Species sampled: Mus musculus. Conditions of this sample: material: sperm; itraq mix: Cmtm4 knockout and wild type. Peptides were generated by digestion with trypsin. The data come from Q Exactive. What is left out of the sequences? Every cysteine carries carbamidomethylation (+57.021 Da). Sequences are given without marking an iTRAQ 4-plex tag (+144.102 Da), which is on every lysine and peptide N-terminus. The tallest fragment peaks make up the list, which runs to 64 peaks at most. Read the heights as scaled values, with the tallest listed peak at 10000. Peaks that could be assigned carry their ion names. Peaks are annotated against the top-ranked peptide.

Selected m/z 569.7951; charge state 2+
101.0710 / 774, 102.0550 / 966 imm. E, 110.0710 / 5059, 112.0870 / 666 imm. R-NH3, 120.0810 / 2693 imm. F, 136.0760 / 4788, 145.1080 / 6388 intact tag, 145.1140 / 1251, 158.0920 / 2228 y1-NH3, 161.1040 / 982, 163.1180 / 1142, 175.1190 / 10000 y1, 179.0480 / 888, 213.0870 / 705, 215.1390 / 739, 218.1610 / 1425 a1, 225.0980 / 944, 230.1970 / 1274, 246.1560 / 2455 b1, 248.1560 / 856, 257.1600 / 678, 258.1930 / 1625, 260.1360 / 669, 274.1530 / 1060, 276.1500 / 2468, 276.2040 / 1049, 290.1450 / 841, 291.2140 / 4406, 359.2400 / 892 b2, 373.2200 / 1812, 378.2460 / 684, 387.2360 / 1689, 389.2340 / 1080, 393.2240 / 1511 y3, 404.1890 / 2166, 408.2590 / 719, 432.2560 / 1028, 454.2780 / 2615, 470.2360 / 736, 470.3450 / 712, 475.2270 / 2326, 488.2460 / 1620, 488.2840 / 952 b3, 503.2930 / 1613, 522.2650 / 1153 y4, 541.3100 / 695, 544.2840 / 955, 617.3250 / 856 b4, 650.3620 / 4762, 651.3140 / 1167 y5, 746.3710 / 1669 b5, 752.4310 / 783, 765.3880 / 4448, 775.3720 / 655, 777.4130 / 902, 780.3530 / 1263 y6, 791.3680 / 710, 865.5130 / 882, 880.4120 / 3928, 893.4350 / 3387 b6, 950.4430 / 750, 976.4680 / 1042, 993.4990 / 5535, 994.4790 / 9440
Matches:
* TLEEEFAR, confident, 99%
Molecular formula: C47[13C]3H79N12[15N]O17
Mass error: -2.8 ppm
Explained intensity: 31%
Protein match: STE20-like serine/threonine-protein kinase (Slk, O54988)
Protein's organism: Mus musculus
Neutral mass: 1137.576 Da